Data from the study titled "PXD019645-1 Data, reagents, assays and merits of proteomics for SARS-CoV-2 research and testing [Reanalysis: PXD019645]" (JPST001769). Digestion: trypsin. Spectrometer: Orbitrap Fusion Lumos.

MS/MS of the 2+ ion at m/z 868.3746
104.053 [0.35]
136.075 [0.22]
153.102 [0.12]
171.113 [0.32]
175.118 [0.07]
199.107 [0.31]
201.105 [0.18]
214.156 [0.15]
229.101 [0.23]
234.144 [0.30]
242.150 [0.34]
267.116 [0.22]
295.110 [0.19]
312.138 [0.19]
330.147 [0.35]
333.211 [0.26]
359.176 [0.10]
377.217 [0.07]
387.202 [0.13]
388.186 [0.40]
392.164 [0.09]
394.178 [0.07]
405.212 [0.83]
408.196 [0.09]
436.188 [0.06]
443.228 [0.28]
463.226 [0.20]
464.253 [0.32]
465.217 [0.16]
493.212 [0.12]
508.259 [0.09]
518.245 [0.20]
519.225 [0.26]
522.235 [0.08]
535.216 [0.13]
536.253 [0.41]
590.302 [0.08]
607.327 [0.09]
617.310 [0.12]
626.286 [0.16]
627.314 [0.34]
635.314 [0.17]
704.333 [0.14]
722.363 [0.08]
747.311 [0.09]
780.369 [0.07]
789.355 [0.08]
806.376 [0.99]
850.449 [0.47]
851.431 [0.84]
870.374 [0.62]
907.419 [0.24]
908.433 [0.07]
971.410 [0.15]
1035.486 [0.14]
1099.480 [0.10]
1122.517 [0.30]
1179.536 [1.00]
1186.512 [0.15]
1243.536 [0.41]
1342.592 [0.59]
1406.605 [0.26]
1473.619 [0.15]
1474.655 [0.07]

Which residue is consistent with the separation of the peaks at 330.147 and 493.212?
Gap: 163.065 | Match: tyrosine (Y) | Residue mass: 163.063

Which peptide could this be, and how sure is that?
1. TPMYGSQTPM(+15.99)YGSGSR (0.99)

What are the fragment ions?
immonium M: 104.053
immonium Y: 136.075
a2+: 171.113
y1+: 175.118
b2+: 199.107
b3-H2O+: 312.138
b3+: 330.147
internal PMY: 392.164
y5+: 463.226
a4+: 465.217
b4+: 493.212
y6+: 626.286
b7-H2O+: 747.311
y8-CH4SO+: 806.376
y8+: 870.374
y9-CH4SO+: 907.419
y10-CH4SO+: 1035.486
y10+: 1099.480
y11-CH4SO+: 1122.517
y12-CH4SO+: 1179.536
y11+: 1186.512
y12+: 1243.536
y13-CH4SO+: 1342.592
y13+: 1406.605

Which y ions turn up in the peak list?
y1, y5, y6, y8, y10, y11, y12 and y13.

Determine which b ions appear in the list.
b2, b3 and b4.

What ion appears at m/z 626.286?
m/z 626.286: y6+, the last 6 residues (YGSGSR), charge 1+.

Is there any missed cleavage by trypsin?
Missed cleavages: none.